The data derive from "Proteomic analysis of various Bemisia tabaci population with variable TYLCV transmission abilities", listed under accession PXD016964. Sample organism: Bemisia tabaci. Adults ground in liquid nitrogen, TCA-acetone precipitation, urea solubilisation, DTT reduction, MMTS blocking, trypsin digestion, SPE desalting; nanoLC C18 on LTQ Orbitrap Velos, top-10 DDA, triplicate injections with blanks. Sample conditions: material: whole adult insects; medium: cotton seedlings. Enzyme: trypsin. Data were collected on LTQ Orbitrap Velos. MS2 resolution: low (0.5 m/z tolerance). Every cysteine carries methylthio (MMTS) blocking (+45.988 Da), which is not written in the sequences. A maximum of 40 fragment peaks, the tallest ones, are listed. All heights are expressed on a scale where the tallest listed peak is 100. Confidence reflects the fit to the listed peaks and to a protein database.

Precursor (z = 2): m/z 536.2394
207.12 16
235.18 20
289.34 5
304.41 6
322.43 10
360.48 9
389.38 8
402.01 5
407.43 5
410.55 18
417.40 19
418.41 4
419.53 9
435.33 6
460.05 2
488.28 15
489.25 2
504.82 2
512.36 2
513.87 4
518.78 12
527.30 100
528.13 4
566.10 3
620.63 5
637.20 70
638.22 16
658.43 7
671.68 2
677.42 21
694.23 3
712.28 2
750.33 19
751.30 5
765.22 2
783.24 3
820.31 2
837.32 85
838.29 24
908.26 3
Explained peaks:
  207.12 a2
  235.18 b2
  289.34 y2
  322.43 b3
  360.48 y3
  410.55 y7-H2O++
  417.40 b4-H2O
  418.41 b4-H2O 13C
  419.53 y7++
  435.33 b4
  488.28 y4
  489.25 y4 13C
  527.30 precursor-H2O++
  637.20 y5
  638.22 y5 13C
  694.23 b6-H2O
  712.28 b6
  750.33 y6
  751.30 y6 13C
  783.24 b7
  820.31 y7-NH3
  837.32 y7
  838.29 y7 13C
ID: YASICQANR, very high, 99%
Mods: only the fixed ones
Chemical formula: C43H70N14O14S2
Error: +0.5 ppm
Explained intensity: 83%
Neutral mass: 1070.464 Da